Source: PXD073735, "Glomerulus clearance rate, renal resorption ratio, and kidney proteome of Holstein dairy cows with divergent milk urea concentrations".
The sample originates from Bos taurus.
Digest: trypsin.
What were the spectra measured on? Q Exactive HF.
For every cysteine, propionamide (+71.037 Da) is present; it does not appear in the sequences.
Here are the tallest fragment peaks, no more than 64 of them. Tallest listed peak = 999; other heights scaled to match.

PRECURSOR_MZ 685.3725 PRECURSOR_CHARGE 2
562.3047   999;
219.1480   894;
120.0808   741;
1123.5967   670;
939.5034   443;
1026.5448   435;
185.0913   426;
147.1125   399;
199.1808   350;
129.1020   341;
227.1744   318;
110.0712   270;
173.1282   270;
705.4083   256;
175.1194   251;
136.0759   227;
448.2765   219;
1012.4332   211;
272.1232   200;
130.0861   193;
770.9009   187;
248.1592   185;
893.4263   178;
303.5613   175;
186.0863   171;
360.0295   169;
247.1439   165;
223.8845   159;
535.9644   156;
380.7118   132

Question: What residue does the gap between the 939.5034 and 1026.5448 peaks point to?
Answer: The gap amounts to 87.0414; the matching residue is serine (S) at residue mass 87.0320.

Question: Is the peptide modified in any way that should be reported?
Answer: Modifications to report: none.

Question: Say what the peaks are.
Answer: 147.1125 is y1, 248.1592 is y2, 448.2765 is y4, 705.4083 is y7, 939.5034 is y9, 1026.5448 is y10, 1123.5967 is y11, 562.3047 is y11^2, 247.1439 is b2, 129.1020 is y1-H2O, 130.0861 is y1-NH3, 219.1480 is a2, 185.0913 is int(PS), 272.1232 is int(PSS), 120.0808 is F immonium

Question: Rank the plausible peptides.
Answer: VFPSSFSAVSITK
Certainty: 0.99
Also possible: none found

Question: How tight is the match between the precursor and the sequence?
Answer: Against the calculated m/z of 685.3717, the error is +1.1 ppm.